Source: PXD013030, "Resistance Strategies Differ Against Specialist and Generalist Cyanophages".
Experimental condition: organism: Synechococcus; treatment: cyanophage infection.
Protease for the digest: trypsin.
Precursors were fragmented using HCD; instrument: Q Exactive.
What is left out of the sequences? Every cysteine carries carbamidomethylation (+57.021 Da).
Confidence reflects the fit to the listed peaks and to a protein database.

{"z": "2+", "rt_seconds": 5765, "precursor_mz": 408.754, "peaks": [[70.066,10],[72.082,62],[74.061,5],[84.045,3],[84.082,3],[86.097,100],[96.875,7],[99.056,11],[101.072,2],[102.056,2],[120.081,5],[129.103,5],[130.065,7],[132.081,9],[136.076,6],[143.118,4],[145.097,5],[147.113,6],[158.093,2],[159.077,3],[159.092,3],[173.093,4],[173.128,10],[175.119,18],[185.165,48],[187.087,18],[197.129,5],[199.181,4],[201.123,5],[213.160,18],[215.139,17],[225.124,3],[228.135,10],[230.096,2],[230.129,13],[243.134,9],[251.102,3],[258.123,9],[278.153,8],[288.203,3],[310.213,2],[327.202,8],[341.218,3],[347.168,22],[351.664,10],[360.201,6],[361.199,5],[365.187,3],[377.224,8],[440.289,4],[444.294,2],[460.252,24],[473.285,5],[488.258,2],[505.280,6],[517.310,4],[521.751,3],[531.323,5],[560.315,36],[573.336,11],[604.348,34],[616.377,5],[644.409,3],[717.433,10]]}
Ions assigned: {"147.11": "y1 +K", "278.15": "y2 +M", "377.22": "y3 +V", "505.28": "y4 +Q", "604.35": "y5 +V", "717.43": "y6 +L", "213.16": "b2 +VL", "440.29": "b4 +VQ", "129.10": "y1-H2O", "488.26": "y4-NH3", "185.17": "a2", "228.14": "internal-VQ", "327.20": "internal-VQV", "341.22": "internal-LVQ", "72.08": "imm. V", "84.05": "imm. Q-NH3", "84.08": "imm. K-NH3", "86.10": "imm. L/I", "101.07": "imm. Q"}
Proposed sequence: VLVQVMK (prob. 0.99)
Mods: none
Chemical formula: C37H69N9O9S
Calculated monoisotopic mass: 815.4939 Da
Explained intensity: 50%
Neutral mass: 815.493 Da
Order not shown by the fragments: none